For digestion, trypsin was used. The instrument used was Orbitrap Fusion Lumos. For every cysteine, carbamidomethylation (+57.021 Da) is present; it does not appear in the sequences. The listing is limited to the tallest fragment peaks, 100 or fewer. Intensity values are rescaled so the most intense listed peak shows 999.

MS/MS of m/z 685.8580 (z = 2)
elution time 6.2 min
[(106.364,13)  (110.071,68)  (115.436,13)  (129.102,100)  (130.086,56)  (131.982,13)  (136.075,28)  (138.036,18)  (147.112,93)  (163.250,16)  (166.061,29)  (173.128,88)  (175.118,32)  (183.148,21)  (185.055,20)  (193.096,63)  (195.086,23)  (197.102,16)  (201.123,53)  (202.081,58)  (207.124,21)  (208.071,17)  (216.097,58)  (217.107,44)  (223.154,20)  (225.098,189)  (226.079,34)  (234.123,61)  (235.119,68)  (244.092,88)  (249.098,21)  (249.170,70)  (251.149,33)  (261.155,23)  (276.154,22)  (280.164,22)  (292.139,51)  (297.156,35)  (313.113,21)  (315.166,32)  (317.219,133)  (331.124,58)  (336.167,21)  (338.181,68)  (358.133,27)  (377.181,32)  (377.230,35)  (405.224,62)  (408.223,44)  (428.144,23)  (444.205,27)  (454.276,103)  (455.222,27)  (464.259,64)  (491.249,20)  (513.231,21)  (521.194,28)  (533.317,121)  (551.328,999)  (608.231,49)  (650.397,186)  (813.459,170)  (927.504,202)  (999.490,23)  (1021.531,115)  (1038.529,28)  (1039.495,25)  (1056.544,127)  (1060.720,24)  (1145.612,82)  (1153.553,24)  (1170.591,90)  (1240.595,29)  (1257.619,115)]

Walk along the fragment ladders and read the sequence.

The precursor ion at m/z 685.8580 carries charge 2+, so its neutral mass is 1369.701 Da.

Beginning at water plus a proton (19.018), read the y ions from the C-terminus:
y1 147.112: +128.094 = K
y3 317.219: +170.107 = perhaps A + V, or G + L/I (order unknown)
y4 454.276: +137.057 = H
y5 551.328: +97.052 = P
y6 650.397: +99.069 = V
y7 813.459: +163.062 = Y
y8 927.504: +114.045 = N
y9 1056.544: +129.040 = E
y10 1170.591: +114.047 = N
y11 1257.619: +87.028 = S
Between the last y ion and the whole peptide (MH+): 113.09 = L/I

The b series is read from the N-terminus and starts from a proton (1.007):
b2 201.123: +200.116 = perhaps L/I + S, or T + V (order unknown)
b3 315.166: +114.043 = N
b4 444.205: +129.039 = E

Together the steps give LSNENYVPH(170.107 Da)K, with each open stretch written as its mass. L stands for leucine or isoleucine, which have the same mass.

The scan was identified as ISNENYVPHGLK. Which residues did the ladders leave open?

170.107 = GL (calculated 170.106)
Total: 1369.699 Da calculated, 1369.701 Da from the precursor.

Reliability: secure
Ions assigned: 110.071: Imm-H; 129.102: y1-H2O; 130.086: y1-NH3; 136.075: Imm-Y; 147.112: y1; 173.128: a2; 195.086: internal HG; 201.123: b2; 202.081: internal SN; 207.124: internal PH-CO; 216.097: internal NE-CO; 226.079: internal NE-H2O; 235.119: internal PH; 244.092: internal NE; 292.139: internal PHG; 297.156: b3-H2O; 313.113: internal SNE-H2O; 315.166: b3; 317.219: y3; 331.124: internal SNE; 358.133: internal NEN; 377.181: internal NYV; 405.224: internal PHGL; 444.205: b4; 454.276: y4; 464.259: y8++; 521.194: internal NENY; 551.328: y5; 650.397: y6; 813.459: y7; 927.504: y8; 1038.529: y9-H2O; 1056.544: y9; 1153.553: y10-NH3; 1170.591: y10; 1240.595: y11-NH3; 1257.619: y11